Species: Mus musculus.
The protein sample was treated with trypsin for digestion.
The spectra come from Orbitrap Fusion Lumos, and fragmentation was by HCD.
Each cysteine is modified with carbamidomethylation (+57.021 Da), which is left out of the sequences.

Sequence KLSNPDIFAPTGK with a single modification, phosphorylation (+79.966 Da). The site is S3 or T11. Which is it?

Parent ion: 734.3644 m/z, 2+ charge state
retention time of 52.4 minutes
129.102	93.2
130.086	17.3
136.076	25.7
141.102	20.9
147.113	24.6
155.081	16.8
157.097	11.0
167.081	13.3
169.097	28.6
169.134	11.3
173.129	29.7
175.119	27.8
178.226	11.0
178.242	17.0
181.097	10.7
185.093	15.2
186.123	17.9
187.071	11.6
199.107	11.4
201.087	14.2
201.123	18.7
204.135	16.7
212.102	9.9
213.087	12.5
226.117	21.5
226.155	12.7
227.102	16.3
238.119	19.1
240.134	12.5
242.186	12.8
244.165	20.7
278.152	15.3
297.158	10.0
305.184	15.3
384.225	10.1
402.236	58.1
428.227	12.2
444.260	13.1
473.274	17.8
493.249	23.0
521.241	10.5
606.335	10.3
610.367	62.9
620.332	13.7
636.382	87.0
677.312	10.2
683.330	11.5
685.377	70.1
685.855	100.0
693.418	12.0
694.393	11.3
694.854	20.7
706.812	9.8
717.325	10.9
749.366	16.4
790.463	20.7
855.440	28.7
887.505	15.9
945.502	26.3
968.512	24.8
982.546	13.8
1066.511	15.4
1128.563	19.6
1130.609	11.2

Ion evidence (y4 at 402.236, y5 at 473.274 and y9 at 945.502) fits S3, not T11. The position is S3, as in KLS(ph)NPDIFAPTGK.

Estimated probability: 99%
What each peak is: y1-H2O (129.102); precursor-H3PO4²⁺ (685.377); y4 (402.236); y9 (945.502); b9-H3PO4 (968.512); y1 (147.113); y11-H3PO4 (1128.563); y2-H2O (186.123); y5 (473.274); y1-NH3 (130.086); y2 (204.135); b9 (1066.511); y3 (305.184); y6 (620.332); b2 (242.186); y4-H2O (384.225)